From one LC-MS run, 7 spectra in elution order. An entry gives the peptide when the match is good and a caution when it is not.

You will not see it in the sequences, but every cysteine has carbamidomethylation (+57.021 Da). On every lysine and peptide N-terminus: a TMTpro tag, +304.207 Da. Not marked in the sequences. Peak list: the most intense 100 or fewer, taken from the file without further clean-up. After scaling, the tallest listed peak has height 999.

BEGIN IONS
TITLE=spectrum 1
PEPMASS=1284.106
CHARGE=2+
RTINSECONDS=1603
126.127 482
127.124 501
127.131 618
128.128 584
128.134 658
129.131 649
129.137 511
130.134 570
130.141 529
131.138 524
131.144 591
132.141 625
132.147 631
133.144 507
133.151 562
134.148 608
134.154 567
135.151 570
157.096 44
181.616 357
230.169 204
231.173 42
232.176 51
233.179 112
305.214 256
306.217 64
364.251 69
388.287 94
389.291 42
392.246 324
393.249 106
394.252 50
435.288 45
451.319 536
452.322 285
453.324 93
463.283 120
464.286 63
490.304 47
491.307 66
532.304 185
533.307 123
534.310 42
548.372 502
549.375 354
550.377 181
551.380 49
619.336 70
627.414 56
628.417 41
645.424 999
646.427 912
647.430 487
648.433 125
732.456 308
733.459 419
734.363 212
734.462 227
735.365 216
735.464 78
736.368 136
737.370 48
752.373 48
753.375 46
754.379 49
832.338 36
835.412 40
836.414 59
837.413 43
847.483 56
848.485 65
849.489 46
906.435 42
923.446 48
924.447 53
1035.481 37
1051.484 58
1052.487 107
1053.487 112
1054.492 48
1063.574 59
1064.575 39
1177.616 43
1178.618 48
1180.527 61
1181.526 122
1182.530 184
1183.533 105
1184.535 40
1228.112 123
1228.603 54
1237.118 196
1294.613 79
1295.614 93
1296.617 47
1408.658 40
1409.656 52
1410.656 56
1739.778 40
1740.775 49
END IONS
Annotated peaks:
645.424  y3+
128.134  reporter
129.131  reporter
132.147  reporter
132.141  reporter
127.131  reporter
134.148  reporter
131.144  reporter
128.128  reporter
130.134  reporter
135.151  reporter
134.154  reporter
133.151  reporter
451.319  y1+
130.141  reporter
131.138  reporter
129.137  reporter
133.144  reporter
548.372  y2+
127.124  reporter
126.127  reporter
549.375  y2+ iso1
392.246  b1+
732.456  y4+
452.322  y1+ iso1
305.214  whole tag
734.363  b5-H3PO4+
532.304  b3-H2O+
550.377  y2+ iso2
533.307  b3-H2O+ iso1
463.283  b2+
393.249  b1+ iso1
453.324  y1+ iso2
619.336  b4-H3PO4+
364.251  a1+
306.217  whole tag iso1
464.286  b2+ iso1
1180.527  b9-H3PO4+
1051.484  b8-H3PO4+
847.483  y5+
627.414  y3-H2O+
394.252  b1+ iso2
551.380  y2+ iso3
435.288  a2+
534.310  b3-H2O+ iso2
628.417  y3-H2O+ iso1
835.412  b6-H3PO4+
832.338  b5+
Ranked matches:
1. SASS(+79.97)DTSEELNSQDSPPK [toss-up, 50%]
2. SASSDT(+79.97)SEELNSQDSPPK [long shot, 25%]
3. SASSDTS(+79.97)EELNSQDSPPK [long shot, 15%]
4. SAS(+79.97)SDTSEELNSQDSPPK [long shot, 5%]
From protein: Na(+)/H(+) exchange regulatory cofactor NHE-RF1 (NHERF1, O14745); Observed mass: 2566.197 Da

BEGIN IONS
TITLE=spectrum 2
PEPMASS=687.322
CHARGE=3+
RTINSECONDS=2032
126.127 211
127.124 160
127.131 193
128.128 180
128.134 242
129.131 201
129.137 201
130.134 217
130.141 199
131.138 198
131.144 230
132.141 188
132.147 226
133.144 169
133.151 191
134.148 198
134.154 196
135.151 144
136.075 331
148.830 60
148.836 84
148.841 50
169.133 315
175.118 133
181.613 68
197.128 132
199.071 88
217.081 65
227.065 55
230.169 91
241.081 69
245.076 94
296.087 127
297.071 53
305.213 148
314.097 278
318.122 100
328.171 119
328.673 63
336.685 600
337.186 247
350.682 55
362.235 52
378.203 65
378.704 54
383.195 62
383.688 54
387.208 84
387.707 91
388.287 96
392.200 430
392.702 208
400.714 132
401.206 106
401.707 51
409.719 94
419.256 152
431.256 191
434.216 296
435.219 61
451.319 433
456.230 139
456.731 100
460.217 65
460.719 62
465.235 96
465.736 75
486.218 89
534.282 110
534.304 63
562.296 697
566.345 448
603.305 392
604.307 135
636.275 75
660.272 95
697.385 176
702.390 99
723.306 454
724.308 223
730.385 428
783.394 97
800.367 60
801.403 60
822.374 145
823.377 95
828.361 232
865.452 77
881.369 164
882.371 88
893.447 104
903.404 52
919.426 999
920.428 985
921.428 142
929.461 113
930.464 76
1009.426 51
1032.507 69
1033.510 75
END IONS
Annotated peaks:
562.296  b3-H3PO4+
566.345  y2+
451.319  y1+
730.385  b5-H3PO4+
136.075  immonium Y
128.134  reporter
828.361  b5+
131.144  reporter
132.147  reporter
130.134  reporter
126.127  reporter
129.131  reporter
129.137  reporter
130.141  reporter
134.148  reporter
131.138  reporter
134.154  reporter
127.131  reporter
431.256  b2-H3PO4+
133.151  reporter
132.141  reporter
128.128  reporter
697.385  y3+
133.144  reporter
127.124  reporter
305.213  whole tag
135.151  reporter
893.447  b6-H3PO4+
660.272  b3+
800.367  a5+
362.235  b1+
Ranked matches:
1. GS(+79.97)MPAYSGNNMDK [near certain, 99%]
Modifications: phosphorylation on S2; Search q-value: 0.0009; From protein: Plasma membrane ascorbate-dependent reductase CYBRD1 (CYBRD1, Q53TN4); Observed mass: 2058.944 Da
Apparently also in the isolation window: NDS(+79.97)PTQIPVSSDVCR [z=3] - y1+ 175.118, y3+ 434.216, b2+ 534.282, y5+ 636.275, y6+ 723.306, y7+ 822.374, y8+ 919.426, y9+ 1032.507

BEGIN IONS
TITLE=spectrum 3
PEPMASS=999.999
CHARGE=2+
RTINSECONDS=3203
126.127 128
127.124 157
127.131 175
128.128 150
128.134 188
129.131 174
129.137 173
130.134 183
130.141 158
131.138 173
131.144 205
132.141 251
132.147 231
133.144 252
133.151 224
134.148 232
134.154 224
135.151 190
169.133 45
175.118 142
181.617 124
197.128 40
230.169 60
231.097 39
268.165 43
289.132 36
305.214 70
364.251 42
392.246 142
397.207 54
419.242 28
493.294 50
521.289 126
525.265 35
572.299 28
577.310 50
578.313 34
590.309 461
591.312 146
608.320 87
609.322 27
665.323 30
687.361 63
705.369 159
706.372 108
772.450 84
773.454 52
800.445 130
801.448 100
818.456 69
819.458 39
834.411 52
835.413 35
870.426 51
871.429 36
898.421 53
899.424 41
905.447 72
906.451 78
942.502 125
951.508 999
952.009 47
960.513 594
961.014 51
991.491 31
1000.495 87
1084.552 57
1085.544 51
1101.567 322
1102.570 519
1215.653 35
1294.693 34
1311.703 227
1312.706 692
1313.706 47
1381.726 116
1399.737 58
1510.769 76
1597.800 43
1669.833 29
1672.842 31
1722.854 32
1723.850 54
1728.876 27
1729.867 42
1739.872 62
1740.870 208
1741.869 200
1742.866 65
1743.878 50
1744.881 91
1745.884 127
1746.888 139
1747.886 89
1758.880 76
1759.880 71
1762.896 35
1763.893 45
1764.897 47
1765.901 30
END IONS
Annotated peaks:
590.309  b3-H3PO4+
1101.567  y10+
133.144  reporter
132.141  reporter
134.148  reporter
132.147  reporter
1311.703  y12+
133.151  reporter
134.154  reporter
131.144  reporter
135.151  reporter
128.134  reporter
130.134  reporter
127.131  reporter
129.131  reporter
131.138  reporter
129.137  reporter
705.369  y6+
130.141  reporter
127.124  reporter
128.128  reporter
591.312  b3-H3PO4+ iso1
392.246  b1+
175.118  y1+
800.445  b5-H3PO4+
126.127  reporter
521.289  b2+
1381.726  b11-H3PO4+
706.372  y6+ iso1
801.448  b5-H3PO4+ iso1
906.451  y8+ iso1
905.447  y8+
305.214  whole tag
687.361  b4-H3PO4+
397.207  PVAE internal
898.421  b5+
834.411  y7+
870.426  a5+
577.310  y5+
493.294  a2+
268.165  PVA internal
364.251  a1+
899.424  b5+ iso1
289.132  y2-NH3+
871.429  a5+ iso1
835.413  y7+ iso1
525.265  PVAEQ internal
578.313  y5+ iso1
419.242  y3+
Ranked matches:
1. SES(+79.97)PIPVAEQGTLMR [near certain, 99%]
Modifications: phosphorylation on S3; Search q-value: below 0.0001; From protein: Zinc finger BED domain-containing protein 6 (ZBED6, P86452); Observed mass: 1997.983 Da

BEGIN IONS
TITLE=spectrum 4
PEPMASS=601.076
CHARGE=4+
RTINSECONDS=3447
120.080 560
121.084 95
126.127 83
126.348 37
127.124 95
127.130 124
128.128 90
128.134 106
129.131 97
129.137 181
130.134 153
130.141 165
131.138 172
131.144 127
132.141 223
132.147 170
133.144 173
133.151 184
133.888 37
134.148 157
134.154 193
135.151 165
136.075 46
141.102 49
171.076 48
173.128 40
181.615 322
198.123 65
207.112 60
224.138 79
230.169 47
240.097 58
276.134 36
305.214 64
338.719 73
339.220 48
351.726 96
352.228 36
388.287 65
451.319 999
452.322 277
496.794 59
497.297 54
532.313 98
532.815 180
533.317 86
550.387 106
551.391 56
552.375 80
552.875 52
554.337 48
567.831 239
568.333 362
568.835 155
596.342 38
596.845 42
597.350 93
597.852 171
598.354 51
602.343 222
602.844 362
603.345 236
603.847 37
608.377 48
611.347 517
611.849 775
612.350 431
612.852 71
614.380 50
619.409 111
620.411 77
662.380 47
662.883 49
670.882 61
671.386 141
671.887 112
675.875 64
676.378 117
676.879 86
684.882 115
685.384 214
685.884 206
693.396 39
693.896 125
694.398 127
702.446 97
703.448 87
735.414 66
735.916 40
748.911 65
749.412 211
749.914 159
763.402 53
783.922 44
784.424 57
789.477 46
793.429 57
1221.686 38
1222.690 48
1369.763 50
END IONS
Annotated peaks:
451.319  y1+
611.849  b9++ iso1
120.080  immonium F
611.347  b9++
612.350  b9++ iso2
452.322  y1+ iso1
567.831  b8++
132.141  reporter
134.154  reporter
133.151  reporter
129.137  reporter
133.144  reporter
131.138  reporter
132.147  reporter
130.141  reporter
135.151  reporter
134.148  reporter
130.134  reporter
131.144  reporter
127.130  reporter
684.882  b10++
619.409  y3-H2O+
128.134  reporter
550.387  y2+
532.313  b7++
129.131  reporter
127.124  reporter
121.084  immonium F iso1
128.128  reporter
126.127  reporter
620.411  y3-H2O+ iso1
612.852  b9++ iso3
748.911  b11++
305.214  whole tag
675.875  b10-H2O++
496.794  b6++
551.391  y2+ iso1
497.297  b6++ iso1
1222.690  b9+ iso1
1221.686  b9+
Ranked matches:
1. SRPFTVAASFQS(+79.97)TSVK [toss-up, 45%]
2. SRPFTVAASFQSTS(+79.97)VK [toss-up, 45%]
3. SRPFTVAASFQST(+79.97)SVK [long shot, 5%]
From protein: LIM domain and actin-binding protein 1 (LIMA1, Q9UHB6); Observed mass: 2400.275 Da

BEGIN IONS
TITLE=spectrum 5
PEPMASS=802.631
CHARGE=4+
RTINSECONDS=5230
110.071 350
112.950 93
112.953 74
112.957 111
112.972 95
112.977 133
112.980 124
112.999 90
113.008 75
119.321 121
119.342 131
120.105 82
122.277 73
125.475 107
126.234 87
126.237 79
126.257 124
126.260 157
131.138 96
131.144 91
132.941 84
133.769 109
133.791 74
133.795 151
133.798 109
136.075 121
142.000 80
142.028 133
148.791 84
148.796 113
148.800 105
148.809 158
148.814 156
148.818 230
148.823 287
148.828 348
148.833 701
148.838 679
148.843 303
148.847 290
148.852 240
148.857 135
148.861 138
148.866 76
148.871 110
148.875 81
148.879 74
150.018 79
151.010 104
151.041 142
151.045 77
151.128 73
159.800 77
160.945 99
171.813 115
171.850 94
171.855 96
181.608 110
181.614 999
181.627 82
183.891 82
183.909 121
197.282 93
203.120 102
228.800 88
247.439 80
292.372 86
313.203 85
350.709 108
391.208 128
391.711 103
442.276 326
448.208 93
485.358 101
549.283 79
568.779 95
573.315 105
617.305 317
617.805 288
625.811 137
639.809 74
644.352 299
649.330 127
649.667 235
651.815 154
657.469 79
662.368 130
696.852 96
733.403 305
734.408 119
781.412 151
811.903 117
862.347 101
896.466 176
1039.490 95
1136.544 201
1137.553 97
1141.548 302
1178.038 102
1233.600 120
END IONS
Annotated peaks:
110.071  immonium H
442.276  y4+
617.305  y11++
733.403  b4+
1141.548  b7+
644.352  y6+
617.805  y11++ iso1
1136.544  y10+
896.466  b5+
651.815  y12-H3PO4++
781.412  y7+
662.368  b3+
391.208  y7++
136.075  immonium Y
1233.600  y11+
734.408  b4+ iso1
573.315  y5+
391.711  y7++ iso1
1137.553  y10+ iso1
131.138  reporter
568.779  y10++
1039.490  y9+
131.144  reporter
549.283  b2+
639.809  b8++
Ranked matches:
1. EDLAYMNHIMVSVS(+79.97)PPEEHAMPIGR [very likely, 95%]
Modifications: phosphorylation on S14; From protein: Transcription factor ETV6 (ETV6, P41212); Observed mass: 3206.495 Da

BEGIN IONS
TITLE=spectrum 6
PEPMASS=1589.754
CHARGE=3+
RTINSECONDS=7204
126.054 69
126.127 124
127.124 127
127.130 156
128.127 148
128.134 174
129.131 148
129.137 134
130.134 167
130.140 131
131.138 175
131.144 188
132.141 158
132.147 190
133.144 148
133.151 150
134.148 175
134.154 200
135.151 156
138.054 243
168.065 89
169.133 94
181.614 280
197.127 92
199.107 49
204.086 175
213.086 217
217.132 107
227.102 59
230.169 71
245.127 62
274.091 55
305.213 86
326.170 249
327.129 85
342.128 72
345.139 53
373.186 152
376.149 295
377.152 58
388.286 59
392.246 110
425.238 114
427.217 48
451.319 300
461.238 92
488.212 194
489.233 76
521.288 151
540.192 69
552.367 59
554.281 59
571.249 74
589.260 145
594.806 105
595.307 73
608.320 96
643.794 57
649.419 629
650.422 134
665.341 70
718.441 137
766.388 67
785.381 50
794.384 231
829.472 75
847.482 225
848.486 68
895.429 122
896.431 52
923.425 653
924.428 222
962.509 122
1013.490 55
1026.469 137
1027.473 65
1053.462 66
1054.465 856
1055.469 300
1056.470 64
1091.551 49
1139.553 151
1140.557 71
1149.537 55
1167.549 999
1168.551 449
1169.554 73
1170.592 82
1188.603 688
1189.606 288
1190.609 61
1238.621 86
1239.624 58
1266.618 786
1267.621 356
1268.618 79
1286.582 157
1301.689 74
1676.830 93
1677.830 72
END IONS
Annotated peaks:
1167.549  b8+
1054.465  b7+
1266.618  b9+
1188.603  y8-H3PO4+
923.425  b6+
649.419  y3+
1168.551  b8+ iso1
1267.621  b9+ iso1
451.319  y1+
1055.469  b7+ iso1
376.149  PDY internal
1189.606  y8-H3PO4+ iso1
326.170  PVE internal
794.384  b5+
847.482  y5-H3PO4+
924.428  b6+ iso1
213.086  PD internal
134.154  reporter
488.212  PFQD internal
132.147  reporter
131.144  reporter
131.138  reporter
134.148  reporter
128.134  reporter
130.134  reporter
132.141  reporter
1286.582  y8+
135.151  reporter
127.130  reporter
373.186  PFQ internal
1139.553  a8+
521.288  b2+
133.151  reporter
133.144  reporter
128.127  reporter
129.131  reporter
589.260  PFQDT internal
718.441  y4-H3PO4+
1026.469  a7+
650.422  y3+ iso1
129.137  reporter
130.140  reporter
127.124  reporter
126.127  reporter
895.429  a6+
962.509  y6-H3PO4+
425.238  PVEV internal
392.246  b1+
217.132  PF-CO internal
594.806  y8-H3PO4++
608.320  b3+
169.133  VP-CO internal
1676.830  y12-H3PO4+
197.127  VP internal
1238.621  a9+
305.213  whole tag
327.129  QDT-H2O internal
1268.618  b9+ iso2
489.233  LPDY internal
1301.689  y9-H3PO4+
1169.554  b8+ iso2
595.307  y8-H3PO4++ iso1
342.128  PED internal
1677.830  y12-H3PO4+ iso1
1140.557  a8+ iso1
665.341  b4+
848.486  y5-H3PO4+ iso1
766.388  a5+
1027.473  a7+ iso1
1056.470  b7+ iso2
245.127  PF internal
1190.609  y8-H3PO4+ iso2
227.102  PE internal
552.367  y2+
554.281  PVEVE internal
1239.624  a9+ iso1
377.152  PDY internal iso1
643.794  y8++
1149.537  b8-H2O+
345.139  QDT internal
896.431  a6+ iso1
199.107  TP internal
1091.551  y7-H3PO4+
427.217  TPVE internal
Ranked matches:
1. SESGEEMLVPFQDTPVEVEQNTELPDYLPEDES(+79.97)PTK [near certain, 99%]
Modifications: phosphorylation on S33; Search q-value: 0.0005; From protein: Armadillo repeat-containing protein 1 (ARMC1, Q9NVT9); Observed mass: 4766.240 Da

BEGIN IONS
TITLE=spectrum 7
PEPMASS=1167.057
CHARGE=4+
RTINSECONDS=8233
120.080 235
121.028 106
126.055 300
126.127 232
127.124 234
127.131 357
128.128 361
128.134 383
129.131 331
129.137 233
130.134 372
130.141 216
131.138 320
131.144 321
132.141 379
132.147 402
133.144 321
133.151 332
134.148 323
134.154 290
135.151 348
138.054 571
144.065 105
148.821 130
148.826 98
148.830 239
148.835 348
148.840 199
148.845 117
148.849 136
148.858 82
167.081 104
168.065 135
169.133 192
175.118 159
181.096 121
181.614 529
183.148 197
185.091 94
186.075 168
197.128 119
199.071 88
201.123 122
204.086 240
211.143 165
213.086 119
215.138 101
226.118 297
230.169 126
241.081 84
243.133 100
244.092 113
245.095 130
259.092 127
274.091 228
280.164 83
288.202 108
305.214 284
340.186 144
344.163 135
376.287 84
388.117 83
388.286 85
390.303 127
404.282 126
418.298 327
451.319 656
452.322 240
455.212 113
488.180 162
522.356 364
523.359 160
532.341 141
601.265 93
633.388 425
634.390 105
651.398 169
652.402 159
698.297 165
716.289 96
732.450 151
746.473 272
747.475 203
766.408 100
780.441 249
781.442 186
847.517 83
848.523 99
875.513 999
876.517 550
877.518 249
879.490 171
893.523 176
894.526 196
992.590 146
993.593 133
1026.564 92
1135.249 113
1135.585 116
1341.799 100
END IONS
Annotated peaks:
875.513  b5+
451.319  y1+
876.517  b5+ iso1
633.388  b3+
132.147  reporter
128.134  reporter
132.141  reporter
130.134  reporter
522.356  y2+
128.128  reporter
127.131  reporter
135.151  reporter
133.151  reporter
129.131  reporter
418.298  b1+
134.148  reporter
131.144  reporter
133.144  reporter
131.138  reporter
134.154  reporter
305.214  whole tag
746.473  b4+
780.441  y4+
877.518  b5+ iso2
452.322  y1+ iso1
127.124  reporter
129.137  reporter
126.127  reporter
130.141  reporter
747.475  b4+ iso1
894.526  y5+ iso1
781.442  y4+ iso1
893.523  y5+
651.398  y3+
698.297  PLEDQD internal
488.180  PM(+15.99)NE internal
523.359  y2+ iso1
992.590  y6+
340.186  LEP internal
532.341  b2+
993.593  y6+ iso1
390.303  a1+
455.212  PLED internal
634.390  b3+ iso1
716.289  PM(+15.99)NELD internal
601.265  PM(+15.99)NEL internal
847.517  a5+
Ranked matches:
1. LNTLEPLEDQDLPM(+15.99)NELDESEEEEM(+15.99)IT(+79.97)VVLEEAK [toss-up, 50%]
2. LNTLEPLEDQDLPM(+15.99)NELDES(+79.97)EEEEM(+15.99)ITVVLEEAK [toss-up, 40%]
From protein: Protein LTV1 homolog (LTV1, Q96GA3); Observed mass: 4664.199 Da

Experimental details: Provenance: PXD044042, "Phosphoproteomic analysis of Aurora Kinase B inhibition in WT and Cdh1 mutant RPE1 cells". The sample derives from Homo sapiens. Urea lysis, reduction/alkylation, LysC/trypsin digestion, TMT16 labelling, pooling, Fe-NTA phosphopeptide enrichment, StageTip desalting; hrMS2 on Orbitrap Eclipse (flow-through fractionated by basic reverse phase for RTS-SPS-MS3). Sample details: strain: RPE1; material: cells; tmt mix: wild type and Cdh1 mutant, barasertib and untreated. The digestion used trypsin. Acquired on Orbitrap Eclipse with HCD.